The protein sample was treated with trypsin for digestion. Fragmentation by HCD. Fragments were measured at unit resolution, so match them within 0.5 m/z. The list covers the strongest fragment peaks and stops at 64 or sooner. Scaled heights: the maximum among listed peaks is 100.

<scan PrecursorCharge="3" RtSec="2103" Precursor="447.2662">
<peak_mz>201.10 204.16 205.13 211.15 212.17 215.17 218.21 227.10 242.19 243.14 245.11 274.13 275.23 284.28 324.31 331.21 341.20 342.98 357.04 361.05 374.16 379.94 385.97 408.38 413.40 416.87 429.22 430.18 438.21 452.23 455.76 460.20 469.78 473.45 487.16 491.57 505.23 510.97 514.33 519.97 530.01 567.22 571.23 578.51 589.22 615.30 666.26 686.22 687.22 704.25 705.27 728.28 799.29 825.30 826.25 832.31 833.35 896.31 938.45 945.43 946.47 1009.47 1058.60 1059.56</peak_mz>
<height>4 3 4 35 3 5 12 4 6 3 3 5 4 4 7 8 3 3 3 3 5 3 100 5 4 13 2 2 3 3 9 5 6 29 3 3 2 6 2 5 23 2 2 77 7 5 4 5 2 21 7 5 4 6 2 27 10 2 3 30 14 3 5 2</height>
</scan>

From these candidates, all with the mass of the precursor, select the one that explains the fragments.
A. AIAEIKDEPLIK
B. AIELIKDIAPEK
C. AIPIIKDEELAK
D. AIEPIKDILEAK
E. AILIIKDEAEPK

Chosen: C (AIPIIKDEELAK).

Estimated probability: 99%
Peak identities:
218.21 y2
331.21 y3
460.20 y4
589.22 y5
704.25 y6
832.31 y7
416.87 y7²⁺
945.43 y8
473.45 y8²⁺
1058.60 y9
530.01 y9²⁺
578.51 y10²⁺
385.97 y10³⁺
1009.47 b9
505.23 b9²⁺
571.23 y5-H2O
705.27 y6 M+1
833.35 y7 M+1
946.47 y8 M+1
1059.56 y9 M+1